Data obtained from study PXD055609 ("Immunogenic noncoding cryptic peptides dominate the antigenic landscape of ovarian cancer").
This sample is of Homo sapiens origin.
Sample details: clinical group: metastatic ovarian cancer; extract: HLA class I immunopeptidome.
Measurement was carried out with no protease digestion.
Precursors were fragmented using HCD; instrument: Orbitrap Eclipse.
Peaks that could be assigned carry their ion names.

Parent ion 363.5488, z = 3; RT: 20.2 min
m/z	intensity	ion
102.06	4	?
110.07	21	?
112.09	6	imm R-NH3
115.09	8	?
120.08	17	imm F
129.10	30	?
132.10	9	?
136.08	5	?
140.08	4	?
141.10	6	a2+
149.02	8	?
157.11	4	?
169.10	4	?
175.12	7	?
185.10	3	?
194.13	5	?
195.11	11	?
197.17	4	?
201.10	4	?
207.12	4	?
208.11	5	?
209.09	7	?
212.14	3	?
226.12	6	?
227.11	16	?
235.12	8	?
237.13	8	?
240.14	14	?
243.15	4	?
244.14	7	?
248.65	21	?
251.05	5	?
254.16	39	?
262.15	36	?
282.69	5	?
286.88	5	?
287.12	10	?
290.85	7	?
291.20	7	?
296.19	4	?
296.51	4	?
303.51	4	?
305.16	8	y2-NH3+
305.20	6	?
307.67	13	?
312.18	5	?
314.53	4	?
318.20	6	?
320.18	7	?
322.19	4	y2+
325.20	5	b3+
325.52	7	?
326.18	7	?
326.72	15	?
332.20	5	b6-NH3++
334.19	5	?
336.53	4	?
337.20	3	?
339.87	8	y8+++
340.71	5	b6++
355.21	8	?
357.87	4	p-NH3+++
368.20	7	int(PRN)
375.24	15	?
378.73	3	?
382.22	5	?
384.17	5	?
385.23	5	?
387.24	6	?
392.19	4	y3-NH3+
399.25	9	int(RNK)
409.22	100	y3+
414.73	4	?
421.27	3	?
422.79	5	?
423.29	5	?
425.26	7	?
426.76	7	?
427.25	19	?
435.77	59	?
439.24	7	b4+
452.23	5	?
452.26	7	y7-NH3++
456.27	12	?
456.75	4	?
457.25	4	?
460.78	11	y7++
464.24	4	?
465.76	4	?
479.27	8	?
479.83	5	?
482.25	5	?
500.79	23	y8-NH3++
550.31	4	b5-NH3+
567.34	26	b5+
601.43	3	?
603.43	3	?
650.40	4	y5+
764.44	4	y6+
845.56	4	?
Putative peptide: APRNKISRF
Certainty: 99%
Close rivals: none
Molecular formula: C48H81N17O12
Calculated mass: 1087.6251 Da
Matched intensity: 29%
Measured neutral mass: 1087.625 Da
Residues the ladder does not order: R8-F9